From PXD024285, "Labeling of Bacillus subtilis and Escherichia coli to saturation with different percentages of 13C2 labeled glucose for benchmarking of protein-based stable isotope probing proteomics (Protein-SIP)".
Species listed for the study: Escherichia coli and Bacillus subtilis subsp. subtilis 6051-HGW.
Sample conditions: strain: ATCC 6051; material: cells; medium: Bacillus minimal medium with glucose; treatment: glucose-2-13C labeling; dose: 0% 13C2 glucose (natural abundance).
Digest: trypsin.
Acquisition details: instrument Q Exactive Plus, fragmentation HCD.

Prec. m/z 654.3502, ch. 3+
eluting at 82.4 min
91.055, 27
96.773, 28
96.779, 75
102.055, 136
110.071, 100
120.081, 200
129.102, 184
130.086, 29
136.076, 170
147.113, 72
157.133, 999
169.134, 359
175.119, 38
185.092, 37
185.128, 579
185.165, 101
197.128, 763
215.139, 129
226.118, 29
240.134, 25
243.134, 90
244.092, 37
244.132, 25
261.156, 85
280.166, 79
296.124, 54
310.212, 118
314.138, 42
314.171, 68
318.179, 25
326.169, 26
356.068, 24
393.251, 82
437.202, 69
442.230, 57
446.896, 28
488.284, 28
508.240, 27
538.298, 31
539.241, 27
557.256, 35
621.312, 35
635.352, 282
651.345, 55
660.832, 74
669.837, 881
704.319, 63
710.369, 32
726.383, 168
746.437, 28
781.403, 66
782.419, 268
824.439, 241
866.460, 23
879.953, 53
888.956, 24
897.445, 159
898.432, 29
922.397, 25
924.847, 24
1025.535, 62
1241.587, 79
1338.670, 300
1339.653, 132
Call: ALEPVIPSEKDFPYTVR (very high)
PTMs: none
Formula: C91H141N21O27
Theoretical neutral mass: 1960.0306 Da
Precursor error: -0.9 ppm
Protein match: Polyribonucleotide nucleotidyltransferase (pnp, P50849)
Residues: 411-427
Protein's organism: Bacillus subtilis
Precursor neutral mass: 1960.029 Da
Annotated peaks:
  102.06 E immonium
  120.08 F immonium
  136.08 Y immonium
  157.13 a2
  169.13 int PV-CO
  175.12 y1
  185.09 int PS
  185.13 b2
  197.13 int PV
  215.14 int LE-CO
  243.13 int LE
  310.21 int PVI
  314.17 b3
  318.18 y5^2+
  326.17 int EPV
  442.23 int PSEK
  538.30 y4
  557.26 int PSEKD
  621.31 y10^2+
  635.35 y5
  660.83 y11-H2O^2+
  669.84 y11^2+
  726.38 y12^2+
  782.42 y6
  824.44 y14^2+
  879.95 y15-H2O^2+
  888.96 y15^2+
  897.45 y7
  1025.54 y8
  1338.67 y11